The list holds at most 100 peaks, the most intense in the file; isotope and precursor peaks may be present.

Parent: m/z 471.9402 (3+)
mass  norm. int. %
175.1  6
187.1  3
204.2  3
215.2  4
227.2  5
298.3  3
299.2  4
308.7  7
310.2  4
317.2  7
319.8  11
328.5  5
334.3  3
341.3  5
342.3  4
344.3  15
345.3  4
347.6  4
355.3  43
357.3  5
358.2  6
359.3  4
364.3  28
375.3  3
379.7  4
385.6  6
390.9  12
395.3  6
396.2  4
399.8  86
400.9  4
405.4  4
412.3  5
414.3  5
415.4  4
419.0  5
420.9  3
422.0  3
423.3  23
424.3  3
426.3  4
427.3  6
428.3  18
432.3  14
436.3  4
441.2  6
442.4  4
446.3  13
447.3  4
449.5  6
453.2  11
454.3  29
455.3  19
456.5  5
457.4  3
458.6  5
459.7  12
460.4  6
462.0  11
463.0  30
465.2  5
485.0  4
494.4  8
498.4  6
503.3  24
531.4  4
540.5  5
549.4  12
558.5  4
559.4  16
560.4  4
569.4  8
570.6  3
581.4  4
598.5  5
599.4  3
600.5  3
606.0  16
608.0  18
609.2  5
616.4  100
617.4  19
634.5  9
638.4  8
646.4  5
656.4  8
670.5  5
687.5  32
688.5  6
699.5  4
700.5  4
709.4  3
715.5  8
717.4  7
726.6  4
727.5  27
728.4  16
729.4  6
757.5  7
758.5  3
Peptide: KAQVAASAAGLELGK
Assignment confidence: near certain
Molecular formula: C61H108N18O20 | Calculated mass: 1412.7987 Da | Error: +0.0 ppm | Bond coverage: 11 of 14 | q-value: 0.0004 | Precursor neutral mass: 1412.799 Da | Residues whose order the peaks leave open: K1-A2, Q3-V4, G14-K15
Peak annotations:
mz,ion
204.2,y2
319.8,b7-H2O²⁺
344.3,y7²⁺
355.3,b8-H2O²⁺
364.3,b8²⁺
390.9,b9-H2O²⁺
399.8,b9²⁺
423.3,y9²⁺
427.3,b4
428.3,b10²⁺ or y4-H2O
446.3,y4
447.3,y4 13C
494.4,y11²⁺
498.4,b5
549.4,b12²⁺
559.4,y5
560.4,y5 13C
569.4,b6
570.6,b6 13C
606.0,b13²⁺
608.0,y13²⁺
616.4,y6
617.4,y6 13C
634.5,b14²⁺ or y14-H2O²⁺
656.4,b7
687.5,y7
688.5,y7 13C
727.5,b8
728.4,b8 13C

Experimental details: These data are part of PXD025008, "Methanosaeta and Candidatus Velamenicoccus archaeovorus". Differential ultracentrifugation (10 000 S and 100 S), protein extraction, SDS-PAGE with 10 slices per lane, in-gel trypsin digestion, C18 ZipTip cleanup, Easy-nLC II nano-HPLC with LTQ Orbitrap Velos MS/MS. Experimental condition: run type: fraction series; organism: Methanosaeta and Candidatus Velamenicoccus archaeovorus (enrichment culture); material: cells; medium: methanogenic medium with limonene as carbon source; fraction: gel slice 10. The peptides result from digestion with trypsin. Acquired on LTQ Orbitrap Velos with CID. Fragments were measured at unit resolution, so match them within 0.5 m/z.